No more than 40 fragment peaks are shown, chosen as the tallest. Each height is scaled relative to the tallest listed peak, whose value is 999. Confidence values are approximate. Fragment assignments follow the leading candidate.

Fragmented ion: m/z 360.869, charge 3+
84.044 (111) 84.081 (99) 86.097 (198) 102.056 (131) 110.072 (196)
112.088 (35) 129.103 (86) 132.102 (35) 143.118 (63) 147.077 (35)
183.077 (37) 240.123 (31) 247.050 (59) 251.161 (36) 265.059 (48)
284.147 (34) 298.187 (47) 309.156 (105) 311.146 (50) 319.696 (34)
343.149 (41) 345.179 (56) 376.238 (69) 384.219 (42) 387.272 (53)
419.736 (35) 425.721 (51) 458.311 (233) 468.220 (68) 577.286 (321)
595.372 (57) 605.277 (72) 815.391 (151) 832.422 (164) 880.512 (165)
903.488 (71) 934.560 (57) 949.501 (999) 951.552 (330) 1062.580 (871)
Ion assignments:
132.102 → y(1) +L
387.272 → y(3) +RV
458.311 → y(4) +A
595.372 → y(5) +H
298.187 → y(5)++
376.238 → y(6)++ +R
251.161 → y(6)+++
880.512 → y(7) +E
951.552 → y(8) +A
425.721 → b(7)++
949.501 → b(8) +V
183.077 → b(2)-H2O
468.220 → b(4)-H2O
605.277 → b(5)-H2O
832.422 → b(7)-H2O
102.056 → a(1)
84.044 → immonium E-H2O
86.097 → immonium L/I
110.072 → immonium H
112.088 → immonium R-NH3
Proposed peptides: {"EAERHARVL": "secure, 99%"}
Mods: none
Calculated mass: 1079.5836 Da
Bond coverage: 8 of 8
Precursor neutral mass: 1079.585 Da

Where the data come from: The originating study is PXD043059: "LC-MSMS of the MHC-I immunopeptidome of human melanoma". Source species: Homo sapiens. The sample: extract: MHC class I immunoprecipitated peptides. The workflow contained no protease digestion step. Acquired on orbitrap.